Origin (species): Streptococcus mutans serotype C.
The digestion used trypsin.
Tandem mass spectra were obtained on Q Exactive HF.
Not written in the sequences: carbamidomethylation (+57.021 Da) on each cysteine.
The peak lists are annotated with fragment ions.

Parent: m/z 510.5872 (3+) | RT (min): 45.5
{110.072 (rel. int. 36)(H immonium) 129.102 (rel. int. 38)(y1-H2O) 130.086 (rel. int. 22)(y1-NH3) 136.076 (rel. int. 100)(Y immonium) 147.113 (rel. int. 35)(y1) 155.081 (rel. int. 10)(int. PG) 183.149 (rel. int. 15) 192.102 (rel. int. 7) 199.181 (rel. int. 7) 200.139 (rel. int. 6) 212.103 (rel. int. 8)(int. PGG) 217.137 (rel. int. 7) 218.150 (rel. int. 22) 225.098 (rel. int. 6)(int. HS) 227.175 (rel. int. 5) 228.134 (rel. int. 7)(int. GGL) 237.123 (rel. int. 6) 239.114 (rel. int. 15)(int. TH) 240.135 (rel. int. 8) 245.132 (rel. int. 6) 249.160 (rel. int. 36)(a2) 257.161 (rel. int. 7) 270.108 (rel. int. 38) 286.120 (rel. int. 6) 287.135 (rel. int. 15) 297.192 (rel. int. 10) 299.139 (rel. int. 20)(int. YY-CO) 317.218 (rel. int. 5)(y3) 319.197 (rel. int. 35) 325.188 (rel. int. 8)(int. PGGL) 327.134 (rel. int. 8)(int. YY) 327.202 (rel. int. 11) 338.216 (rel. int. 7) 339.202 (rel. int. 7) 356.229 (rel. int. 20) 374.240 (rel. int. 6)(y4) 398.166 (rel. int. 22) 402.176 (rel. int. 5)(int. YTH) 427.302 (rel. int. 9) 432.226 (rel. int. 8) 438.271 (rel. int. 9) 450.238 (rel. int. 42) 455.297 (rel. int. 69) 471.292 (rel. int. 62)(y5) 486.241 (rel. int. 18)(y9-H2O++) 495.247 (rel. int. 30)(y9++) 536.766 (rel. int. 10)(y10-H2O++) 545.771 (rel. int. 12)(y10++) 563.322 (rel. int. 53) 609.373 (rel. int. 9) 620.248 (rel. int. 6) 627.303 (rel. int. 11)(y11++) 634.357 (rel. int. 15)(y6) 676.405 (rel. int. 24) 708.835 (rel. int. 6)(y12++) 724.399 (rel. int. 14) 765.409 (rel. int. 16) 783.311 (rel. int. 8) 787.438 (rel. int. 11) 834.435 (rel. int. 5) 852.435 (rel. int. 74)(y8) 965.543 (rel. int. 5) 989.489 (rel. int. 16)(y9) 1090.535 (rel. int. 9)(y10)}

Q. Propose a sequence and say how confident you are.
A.
#1 IYYTHSMYPGGLK: secure
Likely also present: KQVVPGDQLIMTAK (3+), giving y2 218.150, b2 257.161, y3 319.197, b3 356.229, y4 450.238, b4 455.297, y5 563.322, b6 609.373, y6 676.405, b7 724.399, b9 965.543